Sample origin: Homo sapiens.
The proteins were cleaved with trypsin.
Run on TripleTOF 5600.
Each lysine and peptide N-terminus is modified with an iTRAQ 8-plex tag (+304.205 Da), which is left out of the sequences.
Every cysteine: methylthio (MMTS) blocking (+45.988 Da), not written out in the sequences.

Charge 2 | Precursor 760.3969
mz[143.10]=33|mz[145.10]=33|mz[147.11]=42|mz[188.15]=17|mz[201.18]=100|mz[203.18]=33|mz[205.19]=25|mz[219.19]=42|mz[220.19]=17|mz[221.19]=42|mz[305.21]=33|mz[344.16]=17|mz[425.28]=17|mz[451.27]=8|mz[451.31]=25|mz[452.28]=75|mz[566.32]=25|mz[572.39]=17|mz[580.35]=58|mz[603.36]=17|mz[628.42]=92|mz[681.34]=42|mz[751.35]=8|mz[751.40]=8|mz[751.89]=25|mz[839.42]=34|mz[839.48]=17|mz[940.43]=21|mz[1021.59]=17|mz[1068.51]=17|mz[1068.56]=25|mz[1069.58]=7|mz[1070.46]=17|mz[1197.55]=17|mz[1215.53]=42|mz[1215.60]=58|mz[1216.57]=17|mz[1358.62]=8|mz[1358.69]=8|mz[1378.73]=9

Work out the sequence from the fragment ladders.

Precursor m/z 760.3969 at 2+ works out to 1518.779 Da neutral mass.

Starting from water plus a proton (19.018), the y series reads from the C-terminus:
y1 451.31: +432.29 = K(+304.21)
y2 580.35: +129.04 = E
y? 839.42: +259.07 = an unread stretch
y? 1068.51: +229.09 = a gap that could be Q + T
Spacing between the final y ion and MH+: 451.28 = F with the terminal +304.21

b-ion ladder, read starting at the N-terminus, from a single proton (1.007):
b1 452.28: +451.27 = F with the terminal +304.21
b2 566.32: +114.04 = N
b3 681.34: +115.02 = D
b? 940.43: +259.09 = a gap that could be M + Q
Last b ion to whole peptide (MH+, less water): 561.35 = a gap that could be E + K(+304.21)

Putting the steps together: FND[259.09 Da]EK. This is not a full sequence.

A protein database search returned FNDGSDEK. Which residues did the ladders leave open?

Gap 259.09 -> GSD (259.080)
Total: 1518.778 Da calculated, 1518.779 Da from the precursor.

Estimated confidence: very high, 98%
Fragment assignments: 451.31 = y1 | 452.28 = b1 | 566.32 = b2 | 580.35 = y2 | 681.34 = b3 | 751.40 = prec-H2O^2+ | 751.89 = prec-NH3^2+ | 839.42 = y5 | 940.43 = b6 | 1068.51 = y7